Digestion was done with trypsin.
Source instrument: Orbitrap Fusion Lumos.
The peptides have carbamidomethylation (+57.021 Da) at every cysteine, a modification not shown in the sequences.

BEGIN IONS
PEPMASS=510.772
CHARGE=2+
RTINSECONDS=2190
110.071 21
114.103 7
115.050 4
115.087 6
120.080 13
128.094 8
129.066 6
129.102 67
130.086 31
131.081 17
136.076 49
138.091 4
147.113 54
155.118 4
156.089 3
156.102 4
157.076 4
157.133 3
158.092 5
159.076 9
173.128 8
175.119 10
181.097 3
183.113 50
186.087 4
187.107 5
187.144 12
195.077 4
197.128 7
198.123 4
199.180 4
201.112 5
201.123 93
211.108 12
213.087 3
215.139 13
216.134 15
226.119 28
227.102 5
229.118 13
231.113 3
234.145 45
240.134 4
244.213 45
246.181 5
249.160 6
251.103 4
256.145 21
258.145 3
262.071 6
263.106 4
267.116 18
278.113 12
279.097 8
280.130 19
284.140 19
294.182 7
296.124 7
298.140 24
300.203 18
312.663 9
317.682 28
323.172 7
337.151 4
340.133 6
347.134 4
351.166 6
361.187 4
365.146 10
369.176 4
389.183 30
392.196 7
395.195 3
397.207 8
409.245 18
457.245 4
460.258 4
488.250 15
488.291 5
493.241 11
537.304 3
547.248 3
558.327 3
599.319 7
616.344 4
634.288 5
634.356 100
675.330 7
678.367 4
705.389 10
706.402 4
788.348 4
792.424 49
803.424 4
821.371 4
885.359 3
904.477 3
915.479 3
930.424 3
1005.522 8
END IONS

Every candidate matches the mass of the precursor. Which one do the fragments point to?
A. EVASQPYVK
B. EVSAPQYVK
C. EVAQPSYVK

Candidate B, EVSAPQYVK.

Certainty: 99%
Peak assignments:
147.113,y1
246.181,y2
409.245,y3
537.304,y4
634.356,y5
317.682,y5++
705.389,y6
792.424,y7
229.118,b2
129.102,y1-H2O
130.086,y1-NH3
211.108,b2-H2O
298.140,b3-H2O
369.176,b4-H2O
201.123,a2
240.134,int VSA-H2O
258.145,int VSA
389.183,int PQY
488.250,int PQYV
136.076,imm Y